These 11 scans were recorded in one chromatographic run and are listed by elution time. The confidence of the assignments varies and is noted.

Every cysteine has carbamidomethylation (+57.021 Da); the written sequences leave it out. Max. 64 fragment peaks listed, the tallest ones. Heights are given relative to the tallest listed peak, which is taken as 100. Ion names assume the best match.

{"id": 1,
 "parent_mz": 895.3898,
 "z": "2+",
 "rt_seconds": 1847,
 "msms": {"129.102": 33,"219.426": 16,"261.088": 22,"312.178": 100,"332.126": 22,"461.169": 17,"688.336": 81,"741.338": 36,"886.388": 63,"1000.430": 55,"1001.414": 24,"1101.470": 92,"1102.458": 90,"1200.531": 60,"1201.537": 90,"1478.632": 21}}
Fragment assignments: b2+ 261.088 | y2+ 312.178 | b3+ 332.126 | b4+ 461.169 | b6+ 688.336 | parent-H2O++ 886.388 | y10+ 1001.414 | y11+ 1102.458 | y12+ 1201.537 | b15+ 1478.632
Sequence: MEAEKVTGSDGGNSN(deam)HR (confidence 0.40); or MEAEKVTGSDGGNSNHR isolated at M+1 (confidence 0.20)

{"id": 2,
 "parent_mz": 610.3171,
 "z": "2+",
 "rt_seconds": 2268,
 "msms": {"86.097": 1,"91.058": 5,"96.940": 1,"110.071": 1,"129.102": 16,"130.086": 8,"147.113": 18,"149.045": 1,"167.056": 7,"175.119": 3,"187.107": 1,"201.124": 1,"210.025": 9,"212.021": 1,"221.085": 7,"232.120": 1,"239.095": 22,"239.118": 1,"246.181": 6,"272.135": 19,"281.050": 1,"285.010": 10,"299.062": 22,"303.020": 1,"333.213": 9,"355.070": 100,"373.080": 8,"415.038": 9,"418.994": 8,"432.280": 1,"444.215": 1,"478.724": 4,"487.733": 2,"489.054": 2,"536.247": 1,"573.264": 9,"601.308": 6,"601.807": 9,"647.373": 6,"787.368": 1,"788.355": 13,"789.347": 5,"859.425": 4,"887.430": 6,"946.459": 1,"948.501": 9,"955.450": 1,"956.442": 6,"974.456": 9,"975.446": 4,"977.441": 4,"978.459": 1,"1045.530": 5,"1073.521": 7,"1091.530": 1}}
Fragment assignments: y1-H2O+ 129.102 | y1-NH3+ 130.086 | y1+ 147.113 | y2+ 246.181 | b2+ 272.135 | y3+ 333.213 | y4+ 432.280 | b8++ 444.215 | b9-H2O++ 478.724 | b9++ 487.733 | b5+ 573.264 | parent-H2O++ 601.308 | parent-NH3++ 601.807 | y6+ 647.373 | b7+ 788.355 | a8+ 859.425 | b8+ 887.430 | a9+ 946.459 | y9+ 948.501 | b9-H2O+ 956.442 | b9+ 974.456 | a10+ 1045.530 | b10+ 1073.521
Sequence: RN(deam)SVDSQVSVK (confidence 0.99)
Chemical formula: C49H86N16O20

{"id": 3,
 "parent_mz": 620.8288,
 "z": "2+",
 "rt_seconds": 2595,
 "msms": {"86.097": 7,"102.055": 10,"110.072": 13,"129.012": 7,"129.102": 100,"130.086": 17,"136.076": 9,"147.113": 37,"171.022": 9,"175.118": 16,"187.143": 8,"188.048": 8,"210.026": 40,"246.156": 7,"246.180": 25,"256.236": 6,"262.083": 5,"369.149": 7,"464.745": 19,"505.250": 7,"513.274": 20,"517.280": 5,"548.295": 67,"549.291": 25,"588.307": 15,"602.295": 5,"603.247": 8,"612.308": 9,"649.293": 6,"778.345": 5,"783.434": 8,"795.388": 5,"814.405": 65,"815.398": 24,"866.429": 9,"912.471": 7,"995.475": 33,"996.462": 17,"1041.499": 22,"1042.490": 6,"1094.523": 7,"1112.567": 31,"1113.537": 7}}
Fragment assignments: immonium L/I 86.097 | immonium E 102.055 | immonium H 110.072 | y1-H2O+ 129.102 | y1-NH3+ 130.086 | y1+ 147.113 | y2+ 246.180 | parent-NH3++ 612.308 | y7+ 783.434 | b7+ 795.388 | b8+ 866.429 | y8+ 912.471 | b9+ 995.475 | y10+ 1112.567
Sequence: KAEELH(ox)AAEVK (confidence 0.70)

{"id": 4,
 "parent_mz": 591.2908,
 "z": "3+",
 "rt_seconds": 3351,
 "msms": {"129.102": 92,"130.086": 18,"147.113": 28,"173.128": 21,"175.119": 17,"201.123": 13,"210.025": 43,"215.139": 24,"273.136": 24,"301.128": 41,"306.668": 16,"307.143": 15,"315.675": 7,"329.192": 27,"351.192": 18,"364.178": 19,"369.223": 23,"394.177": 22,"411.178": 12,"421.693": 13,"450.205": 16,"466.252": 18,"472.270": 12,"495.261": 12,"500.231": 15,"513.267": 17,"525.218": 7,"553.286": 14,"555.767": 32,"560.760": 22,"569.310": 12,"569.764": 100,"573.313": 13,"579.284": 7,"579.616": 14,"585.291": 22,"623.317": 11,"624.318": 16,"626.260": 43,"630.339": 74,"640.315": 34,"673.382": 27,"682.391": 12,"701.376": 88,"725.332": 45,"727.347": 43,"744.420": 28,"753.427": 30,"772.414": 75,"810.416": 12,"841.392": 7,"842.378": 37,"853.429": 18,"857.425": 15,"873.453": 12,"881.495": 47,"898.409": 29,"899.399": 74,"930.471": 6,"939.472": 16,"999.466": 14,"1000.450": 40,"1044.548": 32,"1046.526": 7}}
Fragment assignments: y1+ 175.119 | internal-LT 215.139 | b6-H2O++ 306.668 | b6++ 315.675 | y3+ 329.192 | b7++ 351.192 | y7++ 364.178 | y8++ 421.693 | y9++ 450.205 | y4+ 466.252 | b4+ 472.270 | y5+ 553.286 | b5+ 573.313 | parent-H2O+++ 585.291 | b6+ 630.339 | y6+ 640.315 | a7+ 673.382 | b7+ 701.376 | y7+ 727.347 | a8+ 744.420 | b8+ 772.414 | y8+ 842.378 | b9+ 873.453 | y9+ 899.399 | b10+ 930.471 | y10+ 1000.450
Sequence: RMALTGAATGN(deam)SSSHGPR (confidence 0.95)
Chemical formula: C70H118N26O26S

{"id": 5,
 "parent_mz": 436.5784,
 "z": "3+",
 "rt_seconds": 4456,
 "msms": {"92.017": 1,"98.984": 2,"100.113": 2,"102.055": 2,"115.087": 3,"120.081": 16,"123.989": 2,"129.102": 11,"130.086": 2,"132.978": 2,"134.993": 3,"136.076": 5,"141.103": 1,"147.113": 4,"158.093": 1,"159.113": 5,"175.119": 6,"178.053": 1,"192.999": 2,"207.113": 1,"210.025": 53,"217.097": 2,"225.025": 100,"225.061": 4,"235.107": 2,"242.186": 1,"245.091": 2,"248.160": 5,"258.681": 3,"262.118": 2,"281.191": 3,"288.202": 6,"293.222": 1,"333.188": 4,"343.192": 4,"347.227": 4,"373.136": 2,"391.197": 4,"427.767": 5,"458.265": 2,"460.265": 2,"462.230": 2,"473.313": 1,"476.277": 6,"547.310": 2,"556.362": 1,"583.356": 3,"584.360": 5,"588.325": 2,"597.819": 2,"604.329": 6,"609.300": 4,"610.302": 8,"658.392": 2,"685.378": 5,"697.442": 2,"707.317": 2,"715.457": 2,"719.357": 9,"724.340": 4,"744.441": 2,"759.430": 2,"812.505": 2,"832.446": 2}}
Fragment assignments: immonium E 102.055 | y1-H2O+ 129.102 | y1-NH3+ 130.086 | immonium Y 136.076 | y1+ 147.113 | b2+ 242.186 | y2+ 248.160 | y3+ 347.227 | y4-H2O+ 458.265 | y4+ 476.277 | y5+ 547.310 | y11++ 597.819 | y6+ 604.329 | y7+ 719.357 | b8+ 832.446
Sequence: LKYALN(deam)GAEVTK (confidence 0.90)
Chemical formula: C59H98N14O19

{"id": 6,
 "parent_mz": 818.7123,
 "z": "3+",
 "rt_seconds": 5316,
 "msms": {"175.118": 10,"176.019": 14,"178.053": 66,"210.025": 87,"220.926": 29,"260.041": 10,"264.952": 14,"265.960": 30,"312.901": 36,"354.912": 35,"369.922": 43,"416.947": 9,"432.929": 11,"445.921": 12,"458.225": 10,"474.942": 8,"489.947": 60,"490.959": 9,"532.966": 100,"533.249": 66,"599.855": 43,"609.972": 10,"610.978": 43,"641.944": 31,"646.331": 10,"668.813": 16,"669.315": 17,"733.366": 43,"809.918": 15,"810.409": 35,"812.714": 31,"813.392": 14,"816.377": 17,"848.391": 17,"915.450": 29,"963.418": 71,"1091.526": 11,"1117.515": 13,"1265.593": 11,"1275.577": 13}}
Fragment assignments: y1+ 175.118 | b8++ 458.225 | y4+ 533.249 | y5+ 646.331 | y12++ 668.813 | b6+ 669.315 | y6+ 733.366 | parent-NH3+++ 812.714 | b7+ 816.377 | y7+ 848.391 | b8+ 915.450 | y8+ 963.418 | y9+ 1091.526 | b10+ 1117.515 | y11+ 1265.593 | b12+ 1275.577
Sequence: CPRPASFVSDASSKDDSLPCTR isolated at M+1 (confidence 0.99)
Chemical formula: C100H161N31O37S2

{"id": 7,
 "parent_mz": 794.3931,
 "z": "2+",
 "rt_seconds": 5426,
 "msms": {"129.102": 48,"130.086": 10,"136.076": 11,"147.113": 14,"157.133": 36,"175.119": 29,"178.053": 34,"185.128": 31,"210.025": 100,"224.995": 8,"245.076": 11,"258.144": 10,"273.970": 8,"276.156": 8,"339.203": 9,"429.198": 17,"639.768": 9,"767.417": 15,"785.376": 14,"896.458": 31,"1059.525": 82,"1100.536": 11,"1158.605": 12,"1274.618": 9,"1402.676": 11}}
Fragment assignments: immonium Y 136.076 | a2+ 157.133 | y1+ 175.119 | b2+ 185.128 | internal-ED 245.076 | b4+ 429.198 | y6+ 767.417 | parent-NH3++ 785.376 | y7+ 896.458 | y8+ 1059.525 | y11+ 1402.676
Sequence: ALEDVYEENHLVR isolated at M+1 (confidence 0.99)
Chemical formula: C69H107N19O24

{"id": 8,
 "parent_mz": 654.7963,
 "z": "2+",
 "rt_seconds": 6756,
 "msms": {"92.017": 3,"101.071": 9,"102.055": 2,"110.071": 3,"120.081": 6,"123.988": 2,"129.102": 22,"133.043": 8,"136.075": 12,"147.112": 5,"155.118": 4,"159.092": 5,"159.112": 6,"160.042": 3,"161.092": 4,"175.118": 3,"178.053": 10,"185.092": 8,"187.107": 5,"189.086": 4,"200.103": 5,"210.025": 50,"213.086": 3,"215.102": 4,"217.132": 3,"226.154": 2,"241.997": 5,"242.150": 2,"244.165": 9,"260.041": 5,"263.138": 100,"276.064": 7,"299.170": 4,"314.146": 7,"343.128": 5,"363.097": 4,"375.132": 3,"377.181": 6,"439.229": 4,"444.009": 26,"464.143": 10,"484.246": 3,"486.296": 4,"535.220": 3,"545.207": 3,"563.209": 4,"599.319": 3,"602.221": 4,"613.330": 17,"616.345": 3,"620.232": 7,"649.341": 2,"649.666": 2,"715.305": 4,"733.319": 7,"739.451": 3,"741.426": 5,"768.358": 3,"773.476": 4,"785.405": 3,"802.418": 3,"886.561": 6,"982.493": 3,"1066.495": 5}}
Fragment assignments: immonium Q 101.071 | immonium F 120.081 | immonium C(cam) 133.043 | a2+ 161.092 | b2+ 189.086 | y2+ 263.138 | internal-GIQ 299.170 | internal-QAN 314.146 | internal-SCD 363.097 | internal-CDV 375.132 | y3+ 377.181 | b4+ 464.143 | a5+ 535.220 | b5-H2O+ 545.207 | b5+ 563.209 | b6-H2O+ 602.221 | b6+ 620.232 | b7-H2O+ 715.305 | b7+ 733.319
Sequence: TSCDVGIQANPF (confidence 0.99)
Chemical formula: C55H85N15O20S | Peptide ends: one end was not made by the enzyme

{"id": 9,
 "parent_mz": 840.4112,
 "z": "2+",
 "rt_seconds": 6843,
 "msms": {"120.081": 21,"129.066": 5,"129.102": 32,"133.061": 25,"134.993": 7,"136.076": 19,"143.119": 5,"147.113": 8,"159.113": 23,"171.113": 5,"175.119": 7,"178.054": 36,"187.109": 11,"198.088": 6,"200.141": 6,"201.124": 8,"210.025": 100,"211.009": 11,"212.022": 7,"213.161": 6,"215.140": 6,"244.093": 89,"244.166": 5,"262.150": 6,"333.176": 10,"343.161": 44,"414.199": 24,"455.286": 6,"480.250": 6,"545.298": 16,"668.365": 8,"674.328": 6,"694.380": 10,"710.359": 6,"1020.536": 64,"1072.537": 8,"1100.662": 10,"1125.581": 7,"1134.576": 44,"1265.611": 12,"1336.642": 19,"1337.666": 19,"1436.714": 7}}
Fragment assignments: immonium F 120.081 | y1-H2O+ 129.102 | y1+ 147.113 | y2-H2O+ 200.141 | y2-NH3+ 201.124 | b2+ 244.093 | y3+ 333.176 | b3+ 343.161 | b4+ 414.199 | y4+ 480.250 | b12++ 674.328 | y13-NH3++ 710.359 | y12+ 1337.666 | y13+ 1436.714
Sequence: N(deam)QVAM(ox)NPKNSVFDAK (confidence 0.45); or N(deam)QVAMNP(ox)KNSVFDAK (confidence 0.10); or NQ(deam)VAM(ox)NPKNSVFDAK (confidence 0.05)

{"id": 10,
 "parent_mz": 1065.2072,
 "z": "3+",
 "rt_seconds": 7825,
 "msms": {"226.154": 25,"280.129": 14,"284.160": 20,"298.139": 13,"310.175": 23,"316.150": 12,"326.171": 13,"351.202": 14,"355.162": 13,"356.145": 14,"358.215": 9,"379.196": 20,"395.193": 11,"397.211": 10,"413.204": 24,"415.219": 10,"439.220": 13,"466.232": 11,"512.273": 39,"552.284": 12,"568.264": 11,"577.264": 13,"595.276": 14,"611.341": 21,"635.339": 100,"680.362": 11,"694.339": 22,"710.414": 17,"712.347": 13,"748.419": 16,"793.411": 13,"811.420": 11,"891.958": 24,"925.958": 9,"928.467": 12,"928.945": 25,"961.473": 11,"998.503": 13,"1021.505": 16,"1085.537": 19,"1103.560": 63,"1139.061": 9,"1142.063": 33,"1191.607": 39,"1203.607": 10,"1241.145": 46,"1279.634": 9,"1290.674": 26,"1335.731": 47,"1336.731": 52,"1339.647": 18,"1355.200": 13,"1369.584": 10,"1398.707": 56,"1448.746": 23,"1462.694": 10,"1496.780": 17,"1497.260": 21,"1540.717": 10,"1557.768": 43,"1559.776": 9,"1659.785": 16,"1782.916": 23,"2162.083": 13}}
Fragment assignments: internal-PK 226.154 | b3-H2O+ 280.129 | internal-PVS 284.160 | b3+ 298.139 | y2+ 310.175 | internal-VSE 316.150 | internal-EVP 326.171 | internal-EEP 356.145 | b4-H2O+ 379.196 | b4+ 397.211 | internal-PVSE 413.204 | internal-VSEV 415.219 | y3+ 439.220 | b5-H2O+ 466.232 | internal-PVSEV 512.273 | y9++ 552.284 | b6-H2O+ 595.276 | internal-PVSEVV 611.341 | y5+ 635.339 | internal-PKPEEV 680.362 | b7-H2O+ 694.339 | b7+ 712.347 | y6+ 748.419 | b8-H2O+ 793.411 | b8+ 811.420 | y15++ 891.958 | y18++ 1085.537 | y9+ 1103.560 | y19++ 1142.063 | y20++ 1191.607 | y21++ 1241.145 | b23++ 1279.634 | y22++ 1290.674 | y23++ 1355.200 | y24++ 1398.707 | y26++ 1496.780 | y13-NH3+ 1540.717 | y13+ 1557.768 | y15+ 1782.916
Sequence: EAPVSEVVVIEEEPKPEEVPEEIPVEYK isolated at M+1 (confidence 0.99)
Chemical formula: C144H226N30O51

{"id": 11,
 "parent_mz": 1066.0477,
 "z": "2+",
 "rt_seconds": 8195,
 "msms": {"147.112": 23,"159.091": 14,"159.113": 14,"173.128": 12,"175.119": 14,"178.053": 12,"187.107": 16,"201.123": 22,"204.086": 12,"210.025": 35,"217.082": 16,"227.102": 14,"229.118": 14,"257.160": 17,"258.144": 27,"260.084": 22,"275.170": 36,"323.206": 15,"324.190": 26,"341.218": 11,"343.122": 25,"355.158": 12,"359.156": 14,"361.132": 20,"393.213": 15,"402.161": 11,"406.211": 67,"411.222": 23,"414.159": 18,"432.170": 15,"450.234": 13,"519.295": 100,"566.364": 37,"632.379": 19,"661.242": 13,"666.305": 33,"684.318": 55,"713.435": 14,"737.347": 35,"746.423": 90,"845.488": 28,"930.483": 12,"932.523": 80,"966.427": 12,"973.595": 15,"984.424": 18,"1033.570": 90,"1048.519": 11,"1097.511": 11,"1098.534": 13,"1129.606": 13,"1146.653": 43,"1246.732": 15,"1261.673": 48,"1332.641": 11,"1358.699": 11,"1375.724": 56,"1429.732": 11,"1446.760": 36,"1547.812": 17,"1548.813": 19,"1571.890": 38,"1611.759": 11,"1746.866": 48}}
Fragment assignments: y1+ 175.119 | a2+ 201.123 | b2+ 229.118 | y8+ 930.483 | y15+ 1746.866
Sequence: VQ(deam)RMLEQAMILLAEEEAR (confidence 0.40); or DTTNVMRNRALPANASPFR (confidence 0.20)

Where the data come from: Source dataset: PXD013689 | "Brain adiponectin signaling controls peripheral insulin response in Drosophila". Organism(s): Drosophila melanogaster. Co-immunoprecipitation mass spectrometry was used to find endogenous interactors of the Drosophila adiponectin receptor (AdipoR). Myc-tagged AdipoR was pulled down with anti-Myc beads from larvae that express it ubiquitously. Wild-type larvae and larvae expressing an unrelated Myc-tagged seven-pass membrane protein (Smo-myc) served as negative controls, and co-expression with human adiponectin served as a positive control, each in triplicate. Sample details: material: whole larvae lysate; extract: anti-Myc immunoprecipitation. The sample was digested using trypsin. Instrument: Q Exactive.